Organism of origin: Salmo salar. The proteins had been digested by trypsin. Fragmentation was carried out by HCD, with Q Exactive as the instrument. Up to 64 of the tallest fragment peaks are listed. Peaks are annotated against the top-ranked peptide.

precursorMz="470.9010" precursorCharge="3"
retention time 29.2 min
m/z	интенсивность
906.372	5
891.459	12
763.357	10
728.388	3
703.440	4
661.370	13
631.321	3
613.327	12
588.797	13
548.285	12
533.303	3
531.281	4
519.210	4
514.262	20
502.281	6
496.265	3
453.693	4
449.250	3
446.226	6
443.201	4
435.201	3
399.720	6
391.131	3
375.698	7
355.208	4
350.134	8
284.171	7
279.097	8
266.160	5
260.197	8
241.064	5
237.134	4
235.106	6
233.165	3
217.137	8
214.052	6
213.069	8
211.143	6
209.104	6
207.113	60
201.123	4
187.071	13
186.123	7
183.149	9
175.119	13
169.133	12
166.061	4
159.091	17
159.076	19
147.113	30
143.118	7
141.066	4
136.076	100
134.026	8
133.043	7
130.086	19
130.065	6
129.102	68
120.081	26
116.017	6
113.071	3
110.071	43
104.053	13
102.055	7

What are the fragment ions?
147.11 = y1 | 260.20 = y2 | 533.30 = y4 | 891.46 = y7 | 446.23 = y7^2 | 531.28 = y9^2 | 588.80 = y10^2 | 235.11 = b2 | 350.13 = b3 | 763.36 = b7 | 129.10 = y1-18 | 130.09 = y1-17 | 207.11 = a2 | 136.08 = Y immonium | 159.09 = W immonium

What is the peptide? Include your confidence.
* AYDAVKDDSWLK (confidence 99%)
Further peaks fit a co-eluting peptide: RIEDVHLLMER/3 at m/z 470.92, with 175.12 = y1 | 435.20 = y3 | 514.26 = b4 | 548.29 = y4 | 613.33 = b5 | 661.37 = y5